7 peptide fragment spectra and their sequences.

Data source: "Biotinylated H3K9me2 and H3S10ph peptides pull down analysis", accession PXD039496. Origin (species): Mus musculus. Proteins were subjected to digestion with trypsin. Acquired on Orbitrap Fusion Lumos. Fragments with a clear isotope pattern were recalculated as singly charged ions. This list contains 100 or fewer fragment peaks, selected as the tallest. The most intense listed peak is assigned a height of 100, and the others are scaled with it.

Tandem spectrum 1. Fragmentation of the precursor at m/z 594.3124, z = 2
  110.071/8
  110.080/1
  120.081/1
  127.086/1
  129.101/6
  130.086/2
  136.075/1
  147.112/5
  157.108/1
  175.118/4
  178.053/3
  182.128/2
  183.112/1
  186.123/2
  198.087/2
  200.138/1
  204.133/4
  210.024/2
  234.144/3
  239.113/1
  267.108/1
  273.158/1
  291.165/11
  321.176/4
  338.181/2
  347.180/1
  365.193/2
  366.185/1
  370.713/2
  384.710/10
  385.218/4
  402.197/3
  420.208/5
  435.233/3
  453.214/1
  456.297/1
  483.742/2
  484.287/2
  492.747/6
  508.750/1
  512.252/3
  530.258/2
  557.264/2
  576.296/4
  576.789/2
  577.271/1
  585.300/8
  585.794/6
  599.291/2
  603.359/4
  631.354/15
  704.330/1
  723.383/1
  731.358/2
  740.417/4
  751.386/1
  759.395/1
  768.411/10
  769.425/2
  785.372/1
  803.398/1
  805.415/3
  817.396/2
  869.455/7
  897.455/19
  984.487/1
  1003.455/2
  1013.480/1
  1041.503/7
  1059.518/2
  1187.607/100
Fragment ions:
y1+ 147.112
y2+ 204.133
y3+ 291.165
y4+ 420.208
y5+ 557.264
y6+ 704.330
y7+ 803.398
b3+ 385.218
b4+ 484.287
b5+ 631.354
b6+ 768.411
b6++ 384.710
b7+ 897.455
b8+ 984.487
b8++ 492.747
b9+ 1041.503
y1-H2O+ 129.101
y1-NH3+ 130.086
y2-H2O+ 186.123
y3-H2O+ 273.158
y4-H2O+ 402.197
b6-NH3+ 751.386
b8-H2O++ 483.742
b9-H2O++ 512.252
a5+ 603.359
a6+ 740.417
a7+ 869.455
parent-H2O++ 585.300
parent-NH3++ 585.794
parent+ 1187.607
HE-CO internal 239.113
HE internal 267.108
imm(H) 110.071
imm(F) 120.081
Ranking:
1. RVEVFHESGK (99%)
Calculated mass: 1186.6095 Da; Mass error: +0.7 ppm; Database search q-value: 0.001; Stretches of unproven order: R1-E3

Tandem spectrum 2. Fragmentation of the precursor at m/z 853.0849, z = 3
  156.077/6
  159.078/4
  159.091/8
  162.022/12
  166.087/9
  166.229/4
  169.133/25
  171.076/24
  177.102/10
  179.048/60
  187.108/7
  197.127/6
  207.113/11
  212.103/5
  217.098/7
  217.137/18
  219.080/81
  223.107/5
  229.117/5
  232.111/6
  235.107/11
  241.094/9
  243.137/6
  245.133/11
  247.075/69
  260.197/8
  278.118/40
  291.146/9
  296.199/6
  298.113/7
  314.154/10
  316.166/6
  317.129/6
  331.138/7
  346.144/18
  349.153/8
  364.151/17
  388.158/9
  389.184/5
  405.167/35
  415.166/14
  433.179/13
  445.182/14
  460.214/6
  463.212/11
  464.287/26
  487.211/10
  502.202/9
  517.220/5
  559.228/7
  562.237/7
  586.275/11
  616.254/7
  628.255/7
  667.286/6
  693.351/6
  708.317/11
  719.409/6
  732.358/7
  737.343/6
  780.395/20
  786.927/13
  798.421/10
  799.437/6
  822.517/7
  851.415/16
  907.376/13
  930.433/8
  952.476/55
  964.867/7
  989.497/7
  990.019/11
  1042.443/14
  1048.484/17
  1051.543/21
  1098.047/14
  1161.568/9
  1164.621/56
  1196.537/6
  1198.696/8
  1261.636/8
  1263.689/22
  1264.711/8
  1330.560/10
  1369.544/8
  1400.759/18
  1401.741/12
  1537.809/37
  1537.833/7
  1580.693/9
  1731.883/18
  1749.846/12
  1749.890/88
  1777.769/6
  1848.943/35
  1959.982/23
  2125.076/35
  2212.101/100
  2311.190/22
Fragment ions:
y2+ 260.197
y4+ 464.287
y6+ 693.351
y7+ 780.395
y8+ 851.415
y9+ 952.476
y10+ 1051.543
y11+ 1164.621
y12+ 1263.689
y13+ 1400.759
y14+ 1537.809
y16+ 1749.890
y17+ 1848.943
y18++ 989.497
y19+ 2125.076
y20+ 2212.101
y21+ 2311.190
b2+ 247.075
b3+ 346.144
b4+ 433.179
y16-H2O+ 1731.883
y18-H2O+ 1959.982
y20-NH3++ 1098.047
b4-H2O+ 415.166
b5-H2O+ 562.237
a2+ 219.080
AS internal 159.078
VP-CO internal 169.133
VS internal 187.108
VP internal 197.127
SF-CO internal 207.113
SF-H2O internal 217.098
EV internal 229.117
SF internal 235.107
SFE internal 364.151
PDHHV internal 586.275
Ranking:
1. DMVSFEVPDHHVLVTASNDGFIK (99%)
Calculated mass: 2556.2319 Da; Mass error: +0.4 ppm; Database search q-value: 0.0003; Stretches of unproven order: D1-M2, P8-D9, N18-D19, G20-F21, I22-K23

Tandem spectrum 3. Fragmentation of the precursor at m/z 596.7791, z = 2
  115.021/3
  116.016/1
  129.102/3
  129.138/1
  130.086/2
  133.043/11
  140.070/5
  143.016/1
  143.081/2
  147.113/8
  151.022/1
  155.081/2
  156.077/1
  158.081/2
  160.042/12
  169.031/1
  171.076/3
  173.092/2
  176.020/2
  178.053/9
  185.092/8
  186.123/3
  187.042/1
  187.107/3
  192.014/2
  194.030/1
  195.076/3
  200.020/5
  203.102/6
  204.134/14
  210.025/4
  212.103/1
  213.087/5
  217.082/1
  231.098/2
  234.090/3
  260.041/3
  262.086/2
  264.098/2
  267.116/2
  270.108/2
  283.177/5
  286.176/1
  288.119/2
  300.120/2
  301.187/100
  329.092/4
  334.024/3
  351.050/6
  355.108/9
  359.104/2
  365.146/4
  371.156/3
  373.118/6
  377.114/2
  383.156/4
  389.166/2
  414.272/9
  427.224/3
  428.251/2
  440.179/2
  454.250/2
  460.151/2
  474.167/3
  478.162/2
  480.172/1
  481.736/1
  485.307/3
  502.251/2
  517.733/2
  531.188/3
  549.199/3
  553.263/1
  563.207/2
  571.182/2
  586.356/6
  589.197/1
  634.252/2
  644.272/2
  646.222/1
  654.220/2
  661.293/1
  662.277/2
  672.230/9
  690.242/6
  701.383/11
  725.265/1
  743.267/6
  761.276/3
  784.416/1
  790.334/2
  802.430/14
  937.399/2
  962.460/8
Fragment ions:
y1+ 147.113
y2+ 204.134
y3+ 301.187
y4+ 414.272
y5+ 485.307
y6+ 586.356
y7+ 701.383
y8+ 802.430
y9+ 962.460
y9++ 481.736
b2+ 231.098
y1-H2O+ 129.102
y1-NH3+ 130.086
y2-H2O+ 186.123
y2-NH3+ 187.107
y3-H2O+ 283.177
y8-H2O+ 784.416
b2-H2O+ 213.087
b3-H2O+ 373.118
b4-H2O+ 474.167
b5-H2O+ 589.197
b6-H2O+ 690.242
b7-H2O+ 761.276
a2+ 203.102
PG internal 155.081
TA internal 173.092
TD internal 217.082
TC[Carbamidomethyl]-CO internal 234.090
TC[Carbamidomethyl] internal 262.086
DTA-H2O internal 270.108
TAL internal 286.176
DTA internal 288.119
C[Carbamidomethyl]TD-H2O internal 359.104
C[Carbamidomethyl]TD internal 377.114
TDTA internal 389.166
TC[Carbamidomethyl]TD internal 478.162
imm(C(cam)) 133.043
Ranking:
1. ETC[Carbamidomethyl]TDTALPGK (99%)
Calculated mass: 1191.5442 Da; Mass error: -0.4 ppm; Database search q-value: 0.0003; Stretches of unproven order: E1-T2

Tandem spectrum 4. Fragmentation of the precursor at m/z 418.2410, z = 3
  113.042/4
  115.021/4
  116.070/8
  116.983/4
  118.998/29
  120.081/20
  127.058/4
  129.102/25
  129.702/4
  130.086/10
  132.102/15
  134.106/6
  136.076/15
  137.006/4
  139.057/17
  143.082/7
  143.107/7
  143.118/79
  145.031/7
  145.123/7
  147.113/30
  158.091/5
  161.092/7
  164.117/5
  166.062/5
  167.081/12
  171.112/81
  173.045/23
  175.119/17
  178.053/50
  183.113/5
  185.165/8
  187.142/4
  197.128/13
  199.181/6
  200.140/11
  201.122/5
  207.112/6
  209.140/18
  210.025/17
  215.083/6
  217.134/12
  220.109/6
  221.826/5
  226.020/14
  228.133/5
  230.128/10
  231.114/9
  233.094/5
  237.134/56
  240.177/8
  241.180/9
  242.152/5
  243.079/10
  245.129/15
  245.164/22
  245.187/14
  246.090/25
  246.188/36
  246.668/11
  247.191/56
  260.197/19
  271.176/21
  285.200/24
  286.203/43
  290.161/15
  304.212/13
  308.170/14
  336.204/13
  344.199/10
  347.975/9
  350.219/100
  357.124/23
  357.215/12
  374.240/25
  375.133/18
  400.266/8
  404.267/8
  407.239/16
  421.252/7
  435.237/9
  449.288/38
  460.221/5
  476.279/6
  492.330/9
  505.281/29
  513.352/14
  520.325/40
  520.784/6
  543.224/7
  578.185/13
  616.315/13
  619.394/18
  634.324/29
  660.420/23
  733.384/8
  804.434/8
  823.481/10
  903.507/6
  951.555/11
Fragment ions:
y1+ 147.113
y2+ 260.197
y3+ 374.240
y4+ 505.281
y5+ 634.324
y7+ 804.434
y8+ 903.507
y9++ 520.784
b3+ 350.219
b4+ 449.288
b5+ 520.325
b6+ 619.394
y1-H2O+ 129.102
y1-NH3+ 130.086
y3-NH3+ 357.215
y5-H2O+ 616.315
a2+ 185.165
a5+ 492.330
HVA internal 308.170
VHV internal 336.204
EMN-H2O internal 357.124
EMN internal 375.133
VHVA internal 407.239
Ranking:
1. LVHVAVEMNLK (99%)
Calculated mass: 1251.7009 Da; Mass error: +0.2 ppm; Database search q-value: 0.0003; Stretches of unproven order: L1-V2

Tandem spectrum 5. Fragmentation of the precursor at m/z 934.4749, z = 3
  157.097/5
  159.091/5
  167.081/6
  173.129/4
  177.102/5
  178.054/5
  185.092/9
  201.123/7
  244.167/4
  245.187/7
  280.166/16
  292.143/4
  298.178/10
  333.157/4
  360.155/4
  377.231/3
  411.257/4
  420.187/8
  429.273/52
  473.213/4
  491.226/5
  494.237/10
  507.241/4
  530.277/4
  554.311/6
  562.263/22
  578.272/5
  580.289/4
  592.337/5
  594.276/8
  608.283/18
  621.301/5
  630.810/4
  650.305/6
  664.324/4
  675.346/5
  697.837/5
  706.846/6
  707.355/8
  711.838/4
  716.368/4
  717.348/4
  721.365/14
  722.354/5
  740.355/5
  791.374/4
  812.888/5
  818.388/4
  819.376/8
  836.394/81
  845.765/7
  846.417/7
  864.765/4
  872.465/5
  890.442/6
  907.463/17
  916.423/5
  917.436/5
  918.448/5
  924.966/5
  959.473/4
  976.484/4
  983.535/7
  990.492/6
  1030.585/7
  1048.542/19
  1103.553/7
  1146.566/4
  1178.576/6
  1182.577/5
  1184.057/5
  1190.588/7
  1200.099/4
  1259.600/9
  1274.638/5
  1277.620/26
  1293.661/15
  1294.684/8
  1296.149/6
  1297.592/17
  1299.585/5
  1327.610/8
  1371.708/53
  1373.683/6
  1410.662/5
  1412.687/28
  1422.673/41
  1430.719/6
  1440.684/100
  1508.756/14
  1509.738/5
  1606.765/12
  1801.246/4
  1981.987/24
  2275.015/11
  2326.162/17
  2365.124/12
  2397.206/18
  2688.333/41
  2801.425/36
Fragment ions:
y5+ 507.241
y6+ 594.276
y7+ 707.355
y10+ 1030.585
y12+ 1274.638
y13+ 1371.708
y14+ 1508.756
y22+ 2326.162
y23+ 2397.206
y25++ 1296.149
y26+ 2688.333
b10+ 976.484
b13+ 1293.661
b14+ 1430.719
b19+ 1981.987
y23-NH3++ 1190.588
b10-NH3+ 959.473
b14-H2O+ 1412.687
b14-H2O++ 706.846
b15-H2O+ 1509.738
b16-H2O++ 812.888
parent+ 2801.425
PGH internal 292.143
Ranking:
1. LPGHAGSINEVAFHPDEPIILSASSDK (99%)
Calculated mass: 2800.4032 Da; Mass error: -0.1 ppm; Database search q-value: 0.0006; Stretches of unproven order: G3-H4, G6-E10, V11-F13, D16-E17, P18-I19, A23-K27

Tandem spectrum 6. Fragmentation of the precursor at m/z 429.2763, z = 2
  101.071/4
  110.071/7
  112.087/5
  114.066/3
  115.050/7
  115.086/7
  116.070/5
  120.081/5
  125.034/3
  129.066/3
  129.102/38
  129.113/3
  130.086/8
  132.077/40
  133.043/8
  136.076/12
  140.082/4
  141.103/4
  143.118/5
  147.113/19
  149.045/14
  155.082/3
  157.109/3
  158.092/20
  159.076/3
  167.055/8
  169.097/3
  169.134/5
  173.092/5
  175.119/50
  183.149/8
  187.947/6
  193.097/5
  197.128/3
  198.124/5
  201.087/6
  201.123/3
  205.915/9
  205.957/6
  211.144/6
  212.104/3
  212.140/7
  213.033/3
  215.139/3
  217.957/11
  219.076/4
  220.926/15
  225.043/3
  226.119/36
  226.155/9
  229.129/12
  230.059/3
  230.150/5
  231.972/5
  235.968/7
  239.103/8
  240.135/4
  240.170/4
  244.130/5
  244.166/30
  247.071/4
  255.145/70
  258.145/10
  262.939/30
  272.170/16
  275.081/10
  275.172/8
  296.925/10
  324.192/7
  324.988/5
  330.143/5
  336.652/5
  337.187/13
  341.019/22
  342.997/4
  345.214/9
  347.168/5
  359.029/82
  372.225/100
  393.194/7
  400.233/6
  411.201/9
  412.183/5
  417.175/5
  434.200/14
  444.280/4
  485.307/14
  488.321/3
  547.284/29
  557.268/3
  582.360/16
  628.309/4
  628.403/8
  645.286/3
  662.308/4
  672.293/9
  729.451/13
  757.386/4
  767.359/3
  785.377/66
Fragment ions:
y1+ 147.113
y2+ 244.166
y3+ 345.214
y6+ 628.403
y7+ 729.451
b2+ 230.150
y1-H2O+ 129.102
y1-NH3+ 130.086
y2-H2O+ 226.155
b2-H2O+ 212.140
Ranking:
1. KTGLITPK (90%)
Calculated mass: 856.5382 Da; Mass error: -0.2 ppm; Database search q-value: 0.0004; Stretches of unproven order: G3-I5

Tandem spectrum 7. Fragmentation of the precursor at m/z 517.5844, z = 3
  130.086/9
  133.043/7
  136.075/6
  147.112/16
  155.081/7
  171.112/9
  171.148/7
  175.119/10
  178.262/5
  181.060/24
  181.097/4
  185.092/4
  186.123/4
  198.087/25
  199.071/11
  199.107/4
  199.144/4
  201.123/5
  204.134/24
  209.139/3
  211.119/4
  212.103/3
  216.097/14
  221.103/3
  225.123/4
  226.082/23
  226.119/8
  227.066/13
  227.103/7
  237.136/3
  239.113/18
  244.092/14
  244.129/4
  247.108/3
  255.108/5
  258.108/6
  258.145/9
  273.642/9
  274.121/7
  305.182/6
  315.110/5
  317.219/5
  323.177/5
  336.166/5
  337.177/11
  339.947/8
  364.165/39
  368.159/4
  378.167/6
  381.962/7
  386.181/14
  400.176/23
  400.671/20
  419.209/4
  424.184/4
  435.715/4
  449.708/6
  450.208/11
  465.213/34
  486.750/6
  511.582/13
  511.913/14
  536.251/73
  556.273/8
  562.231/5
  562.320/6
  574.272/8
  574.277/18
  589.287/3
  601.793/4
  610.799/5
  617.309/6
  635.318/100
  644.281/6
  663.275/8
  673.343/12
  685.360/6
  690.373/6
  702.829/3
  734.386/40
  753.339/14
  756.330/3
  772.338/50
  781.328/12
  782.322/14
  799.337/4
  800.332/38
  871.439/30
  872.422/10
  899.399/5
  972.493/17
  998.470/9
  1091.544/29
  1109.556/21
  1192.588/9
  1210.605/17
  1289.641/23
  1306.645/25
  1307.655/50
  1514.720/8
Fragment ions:
y1+ 147.112
y2+ 204.134
y3+ 364.165
y4+ 465.213
y5+ 536.251
y6+ 635.318
y7+ 734.386
y8+ 871.439
y9+ 972.493
y9++ 486.750
y10+ 1109.556
y11+ 1210.605
y12+ 1307.655
b2+ 244.092
y1-NH3+ 130.086
y2-H2O+ 186.123
y6-H2O+ 617.309
y10-H2O+ 1091.544
y11-H2O+ 1192.588
y12-H2O+ 1289.641
b2-H2O+ 226.082
b2-NH3+ 227.066
b4-H2O+ 424.184
b5-NH3+ 562.231
b6-NH3+ 663.275
b7-NH3+ 800.332
b7-H2O++ 400.176
b7-NH3++ 400.671
b8-NH3+ 899.399
b8-H2O++ 449.708
b8-NH3++ 450.208
b9-NH3+ 998.470
a2+ 216.097
parent-H2O+++ 511.582
parent-NH3+++ 511.913
VA internal 171.112
VV-CO internal 171.148
PT-H2O internal 181.097
PT internal 199.107
VV internal 199.144
HV-CO internal 209.139
TH-CO internal 211.119
TH-H2O internal 221.103
HV internal 237.136
TH internal 239.113
PTH internal 336.166
PTHTH internal 574.272
PTHTHV internal 673.343
imm(C(cam)) 133.043
Ranking:
1. QDPTHTHVVATC[Carbamidomethyl]GK (99%)
Calculated mass: 1549.7307 Da; Mass error: +0.4 ppm; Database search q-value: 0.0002; Stretches of unproven order: Q1-D2